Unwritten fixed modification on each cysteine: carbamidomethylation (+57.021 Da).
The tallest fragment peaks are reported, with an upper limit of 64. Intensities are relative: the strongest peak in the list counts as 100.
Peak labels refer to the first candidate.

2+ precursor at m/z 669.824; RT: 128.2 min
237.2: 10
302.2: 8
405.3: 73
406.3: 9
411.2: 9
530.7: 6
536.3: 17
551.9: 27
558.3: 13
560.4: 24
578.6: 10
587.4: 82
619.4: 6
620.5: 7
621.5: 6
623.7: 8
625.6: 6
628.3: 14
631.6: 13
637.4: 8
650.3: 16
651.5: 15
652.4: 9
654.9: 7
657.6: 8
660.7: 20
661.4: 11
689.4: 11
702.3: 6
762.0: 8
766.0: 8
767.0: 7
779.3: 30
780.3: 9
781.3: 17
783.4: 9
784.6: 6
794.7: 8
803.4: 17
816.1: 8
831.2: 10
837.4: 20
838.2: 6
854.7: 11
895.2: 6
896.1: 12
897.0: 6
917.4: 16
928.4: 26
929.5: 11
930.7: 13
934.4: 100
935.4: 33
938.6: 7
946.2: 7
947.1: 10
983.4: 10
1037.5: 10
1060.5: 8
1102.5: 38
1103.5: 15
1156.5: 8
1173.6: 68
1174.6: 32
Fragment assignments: 237.2 [y2+], 405.3 [y4+], 536.3 [y5+], 650.3 [y6+], 779.3 [y7+], 983.4 [y9+], 560.4 [b5+], 689.4 [b6+], 803.4 [b7+], 934.4 [b8+], 1102.5 [b10+], 1173.6 [b11+], 917.4 [b8-NH3+], 1156.5 [b11-NH3+], 660.7 [precursor-H2O++], 406.3 [y4+ isotope], 780.3 [y7+ isotope], 935.4 [b8+ isotope], 1103.5 [b10+ isotope], 1174.6 [b11+ isotope]
ID: IIEGFENMPAAF (confident, 99%)
Formula: C62H91N13O18S | Intensity explained: 52% | Backbone bonds with an ion: 7 of 11 | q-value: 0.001 | Protein match: Prostaglandin reductase 1 (PTGR1, Q14914) | Protein's organism: Homo sapiens | Residues whose order the peaks leave open: I1-E3, G4-F5, P9-A10

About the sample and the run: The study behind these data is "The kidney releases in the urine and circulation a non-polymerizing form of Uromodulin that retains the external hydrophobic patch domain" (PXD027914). The sample derives from Homo sapiens. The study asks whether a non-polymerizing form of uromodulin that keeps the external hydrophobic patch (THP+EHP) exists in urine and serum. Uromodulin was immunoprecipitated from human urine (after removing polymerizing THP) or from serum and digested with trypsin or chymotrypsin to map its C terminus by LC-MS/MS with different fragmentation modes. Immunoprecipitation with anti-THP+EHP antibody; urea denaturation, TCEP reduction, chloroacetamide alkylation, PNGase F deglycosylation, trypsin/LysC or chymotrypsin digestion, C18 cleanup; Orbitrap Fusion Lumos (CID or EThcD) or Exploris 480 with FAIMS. The protease here was chymotrypsin. Fragmentation: CID. Low-resolution MS/MS; allow 0.5 m/z on fragment masses.